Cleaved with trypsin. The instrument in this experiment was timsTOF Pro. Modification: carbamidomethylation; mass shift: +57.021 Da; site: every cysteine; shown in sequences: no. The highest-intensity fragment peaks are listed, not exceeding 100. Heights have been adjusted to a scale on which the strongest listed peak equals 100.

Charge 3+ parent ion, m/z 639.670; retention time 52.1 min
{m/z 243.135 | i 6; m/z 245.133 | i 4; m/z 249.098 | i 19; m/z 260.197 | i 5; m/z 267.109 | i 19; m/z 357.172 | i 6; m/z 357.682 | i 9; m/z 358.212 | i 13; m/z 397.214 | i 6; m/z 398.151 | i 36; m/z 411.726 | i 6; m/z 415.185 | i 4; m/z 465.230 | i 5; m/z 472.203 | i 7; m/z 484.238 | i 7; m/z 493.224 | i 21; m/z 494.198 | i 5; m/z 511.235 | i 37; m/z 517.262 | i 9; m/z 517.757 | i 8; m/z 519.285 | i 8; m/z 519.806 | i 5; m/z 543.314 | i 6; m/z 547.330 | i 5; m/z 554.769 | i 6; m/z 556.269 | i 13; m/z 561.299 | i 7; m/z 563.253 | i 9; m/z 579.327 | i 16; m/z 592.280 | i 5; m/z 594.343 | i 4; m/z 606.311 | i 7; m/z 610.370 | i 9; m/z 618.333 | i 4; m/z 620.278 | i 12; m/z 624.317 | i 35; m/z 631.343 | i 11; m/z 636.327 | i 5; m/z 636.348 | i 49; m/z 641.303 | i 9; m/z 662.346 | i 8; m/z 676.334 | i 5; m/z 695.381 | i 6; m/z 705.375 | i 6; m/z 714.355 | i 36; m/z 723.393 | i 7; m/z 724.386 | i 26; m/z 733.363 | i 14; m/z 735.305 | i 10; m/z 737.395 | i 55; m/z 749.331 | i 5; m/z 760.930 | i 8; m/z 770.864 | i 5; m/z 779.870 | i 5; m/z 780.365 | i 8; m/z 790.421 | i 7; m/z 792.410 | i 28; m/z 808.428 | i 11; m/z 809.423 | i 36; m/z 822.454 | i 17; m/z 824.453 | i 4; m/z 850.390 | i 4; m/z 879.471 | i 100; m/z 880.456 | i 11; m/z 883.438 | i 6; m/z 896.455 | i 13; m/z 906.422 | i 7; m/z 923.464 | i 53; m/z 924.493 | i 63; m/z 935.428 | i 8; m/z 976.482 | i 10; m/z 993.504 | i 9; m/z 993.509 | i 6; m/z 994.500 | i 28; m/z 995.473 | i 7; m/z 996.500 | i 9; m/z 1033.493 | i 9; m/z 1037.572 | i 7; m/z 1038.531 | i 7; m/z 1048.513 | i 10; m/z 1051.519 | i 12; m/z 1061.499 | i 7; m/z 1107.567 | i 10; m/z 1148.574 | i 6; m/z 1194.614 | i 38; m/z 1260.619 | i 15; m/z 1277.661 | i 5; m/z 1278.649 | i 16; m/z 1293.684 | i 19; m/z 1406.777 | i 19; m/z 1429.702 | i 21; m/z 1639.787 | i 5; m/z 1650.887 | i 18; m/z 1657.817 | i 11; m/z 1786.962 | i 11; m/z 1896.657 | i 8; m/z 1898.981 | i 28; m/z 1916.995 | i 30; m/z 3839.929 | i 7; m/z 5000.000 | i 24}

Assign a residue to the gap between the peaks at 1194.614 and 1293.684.
The distance between the peaks is 99.070, which fits the residue mass of valine (V), 99.068.

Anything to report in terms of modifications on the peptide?
No, nothing to report.

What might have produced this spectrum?
EHMIIVSLDGPDHNVIK
Probability: 99%
Could also be: none close

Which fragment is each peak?
260.197 -> y2+ | 610.370 -> y5+ | 822.454 -> y7+ | 411.726 -> y7++ | 879.471 -> y8+ | 994.500 -> y9+ | 1107.567 -> y10+ | 1194.614 -> y11+ | 1293.684 -> y12+ | 1406.777 -> y13+ | 1650.887 -> y15+ | 267.109 -> b2+ | 398.151 -> b3+ | 511.235 -> b4+ | 624.317 -> b5+ | 723.393 -> b6+ | 1038.531 -> b9+ | 779.870 -> b14++ | 1657.817 -> b15+ | 976.482 -> y9-H2O+ | 695.381 -> y13-NH3++ | 249.098 -> b2-H2O+ | 493.224 -> b4-H2O+ | 606.311 -> b5-H2O+ | 705.375 -> b6-H2O+ | 792.410 -> b7-H2O+ | 770.864 -> b14-H2O++ | 1639.787 -> b15-H2O+ | 1916.995 -> precursor+ | 780.365 -> b14++ isotope
Probable second peptide in the scan: GIDPSFDSLATR, 2+, precursor 639.82. Ions: 662.346 -> y6+ | 809.423 -> y7+ | 896.455 -> y8+ | 993.504 -> y9+